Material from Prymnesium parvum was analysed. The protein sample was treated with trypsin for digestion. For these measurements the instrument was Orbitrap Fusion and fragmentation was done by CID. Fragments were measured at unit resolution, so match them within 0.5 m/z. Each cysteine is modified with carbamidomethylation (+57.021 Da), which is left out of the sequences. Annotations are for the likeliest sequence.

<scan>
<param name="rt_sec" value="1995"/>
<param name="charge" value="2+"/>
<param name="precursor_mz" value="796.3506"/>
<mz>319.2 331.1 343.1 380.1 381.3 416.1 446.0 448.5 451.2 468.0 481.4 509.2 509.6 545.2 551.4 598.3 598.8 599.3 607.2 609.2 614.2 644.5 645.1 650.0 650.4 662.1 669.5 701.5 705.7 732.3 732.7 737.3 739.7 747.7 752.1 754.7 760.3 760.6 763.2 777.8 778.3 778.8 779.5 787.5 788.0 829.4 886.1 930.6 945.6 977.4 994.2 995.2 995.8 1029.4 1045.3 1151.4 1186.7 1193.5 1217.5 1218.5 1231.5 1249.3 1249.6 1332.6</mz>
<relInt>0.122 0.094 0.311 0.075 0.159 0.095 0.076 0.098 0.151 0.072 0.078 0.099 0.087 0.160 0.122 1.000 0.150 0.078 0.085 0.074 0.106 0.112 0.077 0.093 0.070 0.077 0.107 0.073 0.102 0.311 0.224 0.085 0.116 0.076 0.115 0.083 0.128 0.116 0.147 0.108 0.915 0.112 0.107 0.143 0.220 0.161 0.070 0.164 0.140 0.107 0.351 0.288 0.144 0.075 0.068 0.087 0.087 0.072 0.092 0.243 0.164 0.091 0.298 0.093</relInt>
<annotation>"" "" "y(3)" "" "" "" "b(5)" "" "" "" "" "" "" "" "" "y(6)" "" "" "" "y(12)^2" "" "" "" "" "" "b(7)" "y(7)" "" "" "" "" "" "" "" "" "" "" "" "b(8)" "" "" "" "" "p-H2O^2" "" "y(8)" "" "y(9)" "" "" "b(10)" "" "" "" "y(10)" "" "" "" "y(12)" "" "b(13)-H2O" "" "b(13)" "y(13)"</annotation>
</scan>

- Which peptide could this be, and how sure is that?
  SATDATDTCAPSAPAR
Confidence: 0.99